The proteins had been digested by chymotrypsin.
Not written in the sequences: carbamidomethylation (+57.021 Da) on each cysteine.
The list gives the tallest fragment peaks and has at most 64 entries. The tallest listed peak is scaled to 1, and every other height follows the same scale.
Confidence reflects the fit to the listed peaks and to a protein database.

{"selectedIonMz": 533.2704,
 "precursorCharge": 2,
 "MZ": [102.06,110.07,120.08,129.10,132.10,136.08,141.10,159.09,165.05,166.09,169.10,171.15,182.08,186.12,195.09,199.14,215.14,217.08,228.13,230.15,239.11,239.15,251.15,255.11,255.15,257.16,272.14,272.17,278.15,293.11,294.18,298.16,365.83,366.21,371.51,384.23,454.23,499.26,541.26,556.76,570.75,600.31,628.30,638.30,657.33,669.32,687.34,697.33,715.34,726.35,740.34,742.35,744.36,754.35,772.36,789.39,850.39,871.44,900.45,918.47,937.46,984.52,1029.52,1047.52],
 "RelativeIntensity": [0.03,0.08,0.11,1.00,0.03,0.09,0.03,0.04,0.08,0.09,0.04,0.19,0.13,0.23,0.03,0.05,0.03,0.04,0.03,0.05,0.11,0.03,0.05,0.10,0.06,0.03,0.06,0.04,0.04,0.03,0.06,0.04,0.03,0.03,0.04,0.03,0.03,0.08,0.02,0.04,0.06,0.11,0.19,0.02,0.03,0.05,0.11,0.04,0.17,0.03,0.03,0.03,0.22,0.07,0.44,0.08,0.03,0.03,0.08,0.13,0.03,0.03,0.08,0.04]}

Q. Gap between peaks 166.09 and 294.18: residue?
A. Gap 128.09: lysine (K), residue mass 128.09.

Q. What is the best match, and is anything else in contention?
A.
#1 DRINESGKF: 0.99

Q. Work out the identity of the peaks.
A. 102.06 = Imm-E, 120.08 = Imm-F, 166.09 = y(1), 255.11 = b(2)-NH3, 272.14 = b(2), 294.18 = y(2), 499.26 = b(4), 600.31 = a(5), 628.30 = b(5), 687.34 = a(6), 697.33 = b(6)-H2O, 715.34 = b(6), 744.36 = a(7), 754.35 = b(7)-H2O, 772.36 = b(7), 900.45 = b(8)

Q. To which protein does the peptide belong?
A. Mitochondrial Ribosomal Protein, Small (mrps-22, Q9U3Q0), residues 225 to 233.

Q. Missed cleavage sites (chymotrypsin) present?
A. There are none.